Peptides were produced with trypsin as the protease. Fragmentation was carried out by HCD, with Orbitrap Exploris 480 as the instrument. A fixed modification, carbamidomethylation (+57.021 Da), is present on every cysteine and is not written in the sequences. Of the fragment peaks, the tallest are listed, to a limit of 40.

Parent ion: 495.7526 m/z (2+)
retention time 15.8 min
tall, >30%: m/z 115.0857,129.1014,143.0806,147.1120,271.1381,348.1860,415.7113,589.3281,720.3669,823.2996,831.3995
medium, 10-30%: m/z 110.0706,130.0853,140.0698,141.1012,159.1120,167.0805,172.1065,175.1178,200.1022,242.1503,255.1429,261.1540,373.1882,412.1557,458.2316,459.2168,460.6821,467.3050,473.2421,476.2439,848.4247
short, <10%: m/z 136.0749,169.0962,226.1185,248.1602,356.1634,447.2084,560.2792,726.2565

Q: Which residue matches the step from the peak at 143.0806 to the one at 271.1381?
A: Subtraction gives 128.0575, which matches the residue mass of glutamine (Q) (128.0586).

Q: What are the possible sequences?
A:
  AAQMLQSNK | near certain, 99%

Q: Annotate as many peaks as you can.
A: 147.1120 y1 +K, 261.1540 y2 +N, 348.1860 y3 +S, 476.2439 y4 +Q, 589.3281 y5 +L, 720.3669 y6 +M, 848.4247 y7 +Q, 143.0806 b2 +AA, 271.1381 b3 +Q, 129.1014 y1-H2O, 130.0853 y1-NH3, 458.2316 y4-H2O, 459.2168 y4-NH3, 831.3995 y7-NH3, 415.7113 y7-H2O++, 115.0857 a2, 172.1065 AQ-CO internal, 200.1022 AQ internal, 242.1503 LQ internal, 373.1882 QML internal

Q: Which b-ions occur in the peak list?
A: b2 and b3.